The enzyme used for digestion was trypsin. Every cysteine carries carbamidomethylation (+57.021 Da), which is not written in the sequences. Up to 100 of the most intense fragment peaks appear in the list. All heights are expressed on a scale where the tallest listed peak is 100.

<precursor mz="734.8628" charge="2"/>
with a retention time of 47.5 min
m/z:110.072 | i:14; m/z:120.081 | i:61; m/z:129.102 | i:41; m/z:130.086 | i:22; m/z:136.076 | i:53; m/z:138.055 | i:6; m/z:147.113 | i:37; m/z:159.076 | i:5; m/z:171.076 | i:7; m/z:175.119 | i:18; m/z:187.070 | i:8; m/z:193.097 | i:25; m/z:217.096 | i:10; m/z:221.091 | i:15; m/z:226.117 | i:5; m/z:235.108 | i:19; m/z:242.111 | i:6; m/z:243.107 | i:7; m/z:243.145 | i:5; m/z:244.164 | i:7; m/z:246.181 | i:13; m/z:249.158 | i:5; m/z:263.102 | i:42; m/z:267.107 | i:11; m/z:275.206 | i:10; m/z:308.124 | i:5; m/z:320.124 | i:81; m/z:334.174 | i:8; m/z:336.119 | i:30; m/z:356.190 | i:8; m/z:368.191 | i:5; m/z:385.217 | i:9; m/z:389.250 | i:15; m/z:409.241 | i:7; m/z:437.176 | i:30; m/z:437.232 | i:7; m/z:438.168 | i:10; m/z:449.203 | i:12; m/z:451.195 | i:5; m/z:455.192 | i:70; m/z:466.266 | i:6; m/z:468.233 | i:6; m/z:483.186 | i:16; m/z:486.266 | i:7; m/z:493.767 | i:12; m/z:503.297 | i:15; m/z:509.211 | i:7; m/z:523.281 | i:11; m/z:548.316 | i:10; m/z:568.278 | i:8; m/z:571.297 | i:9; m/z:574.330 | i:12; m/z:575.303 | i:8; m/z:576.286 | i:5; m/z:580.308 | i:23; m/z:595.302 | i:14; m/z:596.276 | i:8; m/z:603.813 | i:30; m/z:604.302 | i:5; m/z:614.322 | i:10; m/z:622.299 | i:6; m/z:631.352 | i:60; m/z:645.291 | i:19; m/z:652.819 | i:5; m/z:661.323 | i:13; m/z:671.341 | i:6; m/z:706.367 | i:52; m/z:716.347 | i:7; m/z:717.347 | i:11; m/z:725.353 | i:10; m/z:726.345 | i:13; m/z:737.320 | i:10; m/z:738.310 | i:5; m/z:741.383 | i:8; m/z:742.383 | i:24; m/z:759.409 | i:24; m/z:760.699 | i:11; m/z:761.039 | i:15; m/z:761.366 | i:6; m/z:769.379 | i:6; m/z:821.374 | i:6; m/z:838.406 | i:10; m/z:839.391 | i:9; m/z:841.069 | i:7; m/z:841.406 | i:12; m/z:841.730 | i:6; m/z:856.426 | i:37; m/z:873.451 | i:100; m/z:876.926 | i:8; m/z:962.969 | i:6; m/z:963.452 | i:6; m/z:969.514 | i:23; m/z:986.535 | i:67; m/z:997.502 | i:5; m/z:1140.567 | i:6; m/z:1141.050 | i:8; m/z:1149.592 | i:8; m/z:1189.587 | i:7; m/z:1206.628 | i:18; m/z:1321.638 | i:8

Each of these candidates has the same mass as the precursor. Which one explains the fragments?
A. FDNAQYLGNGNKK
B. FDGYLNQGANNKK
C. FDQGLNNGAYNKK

B
The counts of b and y ions that match are 8 for A, 21 for B and 8 for C.

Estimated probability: 0.99
Assignments: 120.08 immonium F; 129.10 y_1-H2O; 130.09 y_1-NH3; 136.08 immonium Y; 147.11 y_1; 193.10 int GY-CO; 221.09 int GY; 235.11 a_2; 243.11 int NQ; 243.15 int NK; 263.10 b_2; 275.21 y_2; 320.12 b_3; 334.17 int GYL; 336.12 int DGY; 356.19 int LNQ; 389.25 y_3; 437.23 y_8²⁺; 449.20 int DGYL; 455.19 a_4; 483.19 b_4; 486.27 y_4-NH3; 493.77 y_9²⁺; 503.30 y_4; 568.28 a_5; 574.33 y_5; 575.30 y_10²⁺; 595.30 y_11-NH3²⁺; 596.28 b_5; 603.81 y_11²⁺; 614.32 y_6-NH3; 631.35 y_6; 652.82 y_12-NH3²⁺; 661.32 y_12²⁺; 726.35 precursor-NH3²⁺; 742.38 y_7-NH3; 759.41 y_7; 856.43 y_8-NH3; 873.45 y_8; 969.51 y_9-NH3; 986.54 y_9; 1149.59 y_10; 1189.59 y_11-NH3; 1206.63 y_11; 1321.64 y_12